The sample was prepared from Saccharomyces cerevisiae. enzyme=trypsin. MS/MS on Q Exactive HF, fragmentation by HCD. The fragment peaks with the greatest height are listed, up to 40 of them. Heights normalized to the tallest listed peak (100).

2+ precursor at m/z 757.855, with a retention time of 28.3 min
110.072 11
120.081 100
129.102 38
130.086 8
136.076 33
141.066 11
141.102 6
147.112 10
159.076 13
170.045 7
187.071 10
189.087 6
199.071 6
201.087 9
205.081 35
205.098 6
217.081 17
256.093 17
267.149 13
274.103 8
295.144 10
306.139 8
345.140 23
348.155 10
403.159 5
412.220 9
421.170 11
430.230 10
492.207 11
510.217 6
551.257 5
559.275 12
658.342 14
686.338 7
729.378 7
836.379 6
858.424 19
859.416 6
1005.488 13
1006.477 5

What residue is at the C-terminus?
The residue is alanine (A).

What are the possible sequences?
ATKEEVAEFFGTDA
ID confidence: 99%
Close rivals: none found

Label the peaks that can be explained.
F immonium (120.081), y2 (205.081), y4-H2O (345.140), b8 (858.424), TD internal (217.081), GTD-H2O internal (256.093), b6 (658.342), GT internal (159.076), b9 (1005.488), FF-CO internal (267.149), b5 (559.275), FGTD internal (421.170), y5-H2O (492.207), GT-H2O internal (141.066), y2-H2O (187.071), FF internal (295.144), AEF internal (348.155), b4 (430.230), b4-H2O (412.220), AE internal (201.087), GTD internal (274.103), b7 (729.378), FG internal (205.098), TD-CO internal (189.087), TD-H2O internal (199.071), y5 (510.217)

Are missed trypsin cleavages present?
Yes, 1: after K3.

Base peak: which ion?
Peak m/z 120.081 -> F immonium: the immonium ion of phenylalanine.